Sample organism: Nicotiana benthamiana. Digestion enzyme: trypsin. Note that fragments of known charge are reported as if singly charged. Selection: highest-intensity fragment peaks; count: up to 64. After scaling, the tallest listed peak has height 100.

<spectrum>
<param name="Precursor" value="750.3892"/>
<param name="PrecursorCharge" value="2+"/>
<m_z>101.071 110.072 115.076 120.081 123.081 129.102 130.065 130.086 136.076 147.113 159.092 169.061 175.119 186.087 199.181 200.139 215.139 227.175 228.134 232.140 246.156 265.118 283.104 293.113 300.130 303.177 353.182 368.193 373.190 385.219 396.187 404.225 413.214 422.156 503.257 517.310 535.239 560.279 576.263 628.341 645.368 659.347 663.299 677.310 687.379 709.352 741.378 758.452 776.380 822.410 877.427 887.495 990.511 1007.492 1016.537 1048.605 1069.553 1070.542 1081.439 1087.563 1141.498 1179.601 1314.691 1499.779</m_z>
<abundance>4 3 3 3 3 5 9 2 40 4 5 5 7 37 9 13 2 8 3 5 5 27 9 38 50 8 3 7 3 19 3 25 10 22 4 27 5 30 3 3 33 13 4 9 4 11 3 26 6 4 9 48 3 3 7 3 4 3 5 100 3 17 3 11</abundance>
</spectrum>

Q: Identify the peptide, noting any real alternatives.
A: GQNIPLTVTNDAEK
Est. probability: 0.99

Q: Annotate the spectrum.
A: imm(Q) = 101.07, y1-H2O+ = 129.10, y1-NH3+ = 130.09, y1+ = 147.11, b2-NH3+ = 169.06, b2+ = 186.09, b3-NH3+ = 283.10, b3+ = 300.13, a4+ = 385.22, b4-NH3+ = 396.19, b4+ = 413.21, y5+ = 576.26, y6+ = 677.31, p-H2O++ = 741.38, y7+ = 776.38, y8+ = 877.43, y9+ = 990.51, y10-H2O+ = 1069.55, y10-NH3+ = 1070.54, y10+ = 1087.56, y12+ = 1314.69, p+ = 1499.78

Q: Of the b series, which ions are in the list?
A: b2, b3 and b4.

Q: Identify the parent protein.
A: YTH domain-containing family protein (LOC104245894, A0A1U7YKX5, Nicotiana sylvestris), residues 405 to 418; number of other genes with the same peptide: 4.